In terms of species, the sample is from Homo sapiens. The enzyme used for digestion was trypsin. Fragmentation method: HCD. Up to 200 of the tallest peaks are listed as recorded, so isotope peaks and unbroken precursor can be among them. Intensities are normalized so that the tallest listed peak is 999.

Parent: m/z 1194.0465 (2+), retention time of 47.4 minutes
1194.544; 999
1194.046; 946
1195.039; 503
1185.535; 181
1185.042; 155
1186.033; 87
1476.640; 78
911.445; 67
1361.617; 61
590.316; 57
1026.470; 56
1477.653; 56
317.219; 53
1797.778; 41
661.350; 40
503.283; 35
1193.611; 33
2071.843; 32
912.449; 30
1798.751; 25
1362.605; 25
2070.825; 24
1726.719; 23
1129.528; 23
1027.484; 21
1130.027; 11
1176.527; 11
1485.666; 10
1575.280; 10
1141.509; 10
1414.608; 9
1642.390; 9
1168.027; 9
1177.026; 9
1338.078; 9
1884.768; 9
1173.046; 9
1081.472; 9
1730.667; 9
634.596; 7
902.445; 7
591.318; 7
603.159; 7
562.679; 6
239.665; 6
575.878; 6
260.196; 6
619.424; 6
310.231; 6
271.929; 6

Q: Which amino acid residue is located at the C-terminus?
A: Lysine, i.e. K.

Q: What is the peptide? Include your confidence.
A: ESGNGTLSRAC[Carbamidomethyl]LDDSYASGEGLK
Probability correct: 0.99
Other contenders: none

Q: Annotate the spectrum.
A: 260.196: y2, 317.219: y3, 503.283: y5, 590.316: y6, 591.318: y6 iso1, 661.350: y7, 902.445: b9, 911.445: y9, 912.449: y9 iso1, 1026.470: y10, 1129.528: y22²⁺, 1130.027: y22²⁺ iso1, 1141.509: y11, 1185.042: precursor-H2O²⁺, 1185.535: precursor-H2O²⁺ iso1, 1186.033: precursor-H2O²⁺ iso2, 1194.046: precursor²⁺, 1194.544: precursor²⁺ iso1, 1195.039: precursor²⁺ iso2, 1361.617: b13, 1414.608: y13, 1476.640: b14, 1477.653: b14 iso1, 1485.666: y14, 1726.719: b16, 1797.778: b17, 1884.768: b18

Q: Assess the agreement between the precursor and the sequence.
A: The m/z should be 1194.0426 in theory, so the error is +3.3 ppm.